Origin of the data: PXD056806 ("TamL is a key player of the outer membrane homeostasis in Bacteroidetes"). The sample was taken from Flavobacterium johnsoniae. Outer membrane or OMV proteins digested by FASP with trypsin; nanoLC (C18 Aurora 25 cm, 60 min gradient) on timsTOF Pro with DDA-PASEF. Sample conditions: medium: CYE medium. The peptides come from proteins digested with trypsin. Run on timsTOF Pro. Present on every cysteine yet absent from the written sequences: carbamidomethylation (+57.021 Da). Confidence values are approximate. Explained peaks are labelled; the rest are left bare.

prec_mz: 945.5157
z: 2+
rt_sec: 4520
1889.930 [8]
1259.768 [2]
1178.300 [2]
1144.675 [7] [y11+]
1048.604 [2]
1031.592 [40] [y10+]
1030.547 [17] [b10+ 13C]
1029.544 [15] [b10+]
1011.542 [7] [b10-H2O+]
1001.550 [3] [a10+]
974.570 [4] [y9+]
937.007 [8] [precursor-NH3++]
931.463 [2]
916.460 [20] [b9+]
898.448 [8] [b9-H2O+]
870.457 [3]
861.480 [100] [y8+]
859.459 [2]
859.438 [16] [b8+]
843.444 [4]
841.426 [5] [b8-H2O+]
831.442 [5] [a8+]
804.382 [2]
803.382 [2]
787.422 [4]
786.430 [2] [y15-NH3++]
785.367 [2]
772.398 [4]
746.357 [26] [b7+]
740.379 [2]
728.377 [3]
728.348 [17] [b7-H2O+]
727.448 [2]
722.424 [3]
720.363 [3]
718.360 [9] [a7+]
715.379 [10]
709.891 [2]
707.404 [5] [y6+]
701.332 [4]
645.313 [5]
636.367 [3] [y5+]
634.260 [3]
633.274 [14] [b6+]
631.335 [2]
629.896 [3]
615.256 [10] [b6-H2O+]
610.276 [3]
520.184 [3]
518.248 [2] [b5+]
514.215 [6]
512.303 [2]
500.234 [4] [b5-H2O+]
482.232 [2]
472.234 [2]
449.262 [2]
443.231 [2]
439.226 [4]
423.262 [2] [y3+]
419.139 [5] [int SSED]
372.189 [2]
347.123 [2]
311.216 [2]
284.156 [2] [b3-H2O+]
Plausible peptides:
* ITSSEDLLGLPGANVYIK (confident)
Molecular formula: C85H140N20O28
Precursor error: +1.2 ppm
Explained intensity: 76%
Bond coverage: 9 of 17
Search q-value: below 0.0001
Protein: TonB-linked outer membrane protein, SusC/RagA family (SAMN05444388_11270, A0A1M5TWI7)
Location: 36-53
Measured neutral mass: 1889.017 Da
Residues the ladder does not order: I1-E5, P11-G12, N14-V15, Y16-K18